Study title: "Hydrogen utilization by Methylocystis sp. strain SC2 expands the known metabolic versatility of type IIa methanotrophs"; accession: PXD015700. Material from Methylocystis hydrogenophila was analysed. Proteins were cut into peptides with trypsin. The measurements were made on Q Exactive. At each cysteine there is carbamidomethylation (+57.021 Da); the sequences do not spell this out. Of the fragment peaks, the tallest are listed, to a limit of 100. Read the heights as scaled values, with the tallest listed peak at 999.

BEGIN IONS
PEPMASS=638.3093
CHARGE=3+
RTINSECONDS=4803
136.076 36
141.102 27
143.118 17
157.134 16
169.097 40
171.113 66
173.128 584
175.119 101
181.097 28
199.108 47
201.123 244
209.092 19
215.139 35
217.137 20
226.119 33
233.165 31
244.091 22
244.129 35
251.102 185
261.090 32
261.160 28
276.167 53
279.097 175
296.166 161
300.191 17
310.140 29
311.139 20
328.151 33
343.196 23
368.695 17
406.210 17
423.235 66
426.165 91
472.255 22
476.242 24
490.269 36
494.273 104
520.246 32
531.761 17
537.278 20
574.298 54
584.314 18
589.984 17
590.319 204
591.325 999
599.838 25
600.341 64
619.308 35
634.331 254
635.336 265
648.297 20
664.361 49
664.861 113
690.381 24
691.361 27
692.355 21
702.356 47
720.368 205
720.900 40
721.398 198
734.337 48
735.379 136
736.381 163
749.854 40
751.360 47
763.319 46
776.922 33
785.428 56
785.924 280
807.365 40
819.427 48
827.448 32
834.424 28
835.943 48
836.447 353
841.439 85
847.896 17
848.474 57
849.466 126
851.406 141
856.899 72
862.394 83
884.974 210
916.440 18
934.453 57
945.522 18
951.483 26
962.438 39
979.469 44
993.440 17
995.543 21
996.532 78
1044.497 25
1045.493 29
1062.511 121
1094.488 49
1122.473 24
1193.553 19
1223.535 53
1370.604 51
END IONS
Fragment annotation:
141.102,internal-PA-CO
169.097,internal-PA
173.128,a2
175.119,y1
201.123,b2
244.091,internal-DQ
244.129,internal-DK
261.090,internal-ME
276.167,y2
296.166,y5++
300.191,b3
343.196,internal-VDK
406.210,y3-NH3
423.235,y3
490.269,internal-VDKF
494.273,y4
531.761,b9++
574.298,y5-NH3
591.325,y5
690.381,b6
702.356,y6-H2O
720.368,y6
749.854,y12++
807.365,y13++
819.427,b7
847.896,y14-H2O++
851.406,y7
856.899,y14++
916.440,b8-H2O
934.453,b8
962.438,y8-NH3
979.469,y8
1044.497,b9-H2O
1045.493,b9-NH3
1062.511,b9
1094.488,y9
1193.553,b10
1223.535,y10
1370.604,y11
Proposed sequence: SLVDKFEDQMEPAFTR (99%)
Formula: C84H129N21O28S; Calculated monoisotopic mass: 1911.9037 Da; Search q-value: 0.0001; Protein: HlyD family type I secretion periplasmic adaptor subunit (EHO51_08575, A0A3G8M7J4); Location: 2-17; Order not shown by the fragments: S1-L2